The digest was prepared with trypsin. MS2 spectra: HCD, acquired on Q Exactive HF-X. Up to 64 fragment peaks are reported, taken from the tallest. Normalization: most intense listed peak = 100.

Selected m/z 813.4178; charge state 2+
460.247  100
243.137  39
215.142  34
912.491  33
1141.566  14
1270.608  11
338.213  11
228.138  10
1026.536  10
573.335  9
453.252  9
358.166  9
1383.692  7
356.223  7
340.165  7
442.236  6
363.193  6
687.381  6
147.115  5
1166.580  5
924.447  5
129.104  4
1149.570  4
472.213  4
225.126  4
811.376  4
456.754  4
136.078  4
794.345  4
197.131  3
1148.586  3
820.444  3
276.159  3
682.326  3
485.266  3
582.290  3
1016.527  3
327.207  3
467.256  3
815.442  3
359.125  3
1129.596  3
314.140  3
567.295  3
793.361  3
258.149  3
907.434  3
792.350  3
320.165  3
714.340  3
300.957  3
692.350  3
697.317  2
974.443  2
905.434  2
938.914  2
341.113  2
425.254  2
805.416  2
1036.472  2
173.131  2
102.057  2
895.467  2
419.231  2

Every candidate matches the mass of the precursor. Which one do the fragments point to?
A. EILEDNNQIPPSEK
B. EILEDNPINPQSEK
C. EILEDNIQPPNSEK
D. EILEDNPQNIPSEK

EILEDNPQNIPSEK (D). The counts of b and y ions that match are 15 for A, 14 for B, 14 for C and 17 for D.

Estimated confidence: near certain, 99%
Ions assigned:
| m/z | ion |
|---|---|
| 147.115 | y1 |
| 276.159 | y2 |
| 363.193 | y3 |
| 460.247 | y4 |
| 573.335 | y5 |
| 687.381 | y6 |
| 815.442 | y7 |
| 912.491 | y8 |
| 456.754 | y8++ |
| 1026.536 | y9 |
| 1141.566 | y10 |
| 1270.608 | y11 |
| 1383.692 | y12 |
| 692.350 | y12++ |
| 243.137 | b2 |
| 356.223 | b3 |
| 485.266 | b4 |
| 714.340 | b6 |
| 1166.580 | b10 |
| 129.104 | y1-H2O |
| 258.149 | y2-H2O |
| 442.236 | y4-H2O |
| 895.467 | y8-NH3 |
| 225.126 | b2-H2O |
| 338.213 | b3-H2O |
| 467.256 | b4-H2O |
| 582.290 | b5-H2O |
| 697.317 | b6-NH3 |
| 1036.472 | b9-NH3 |
| 102.057 | a1 |
| 215.142 | a2 |
| 228.138 | internal NI |
| 314.140 | internal PSE |
| 340.165 | internal NPQ |
| 341.113 | internal EDN-H2O |
| 358.166 | internal LED |
| 359.125 | internal EDN |
| 453.252 | internal PQNI |
| 472.213 | internal LEDN |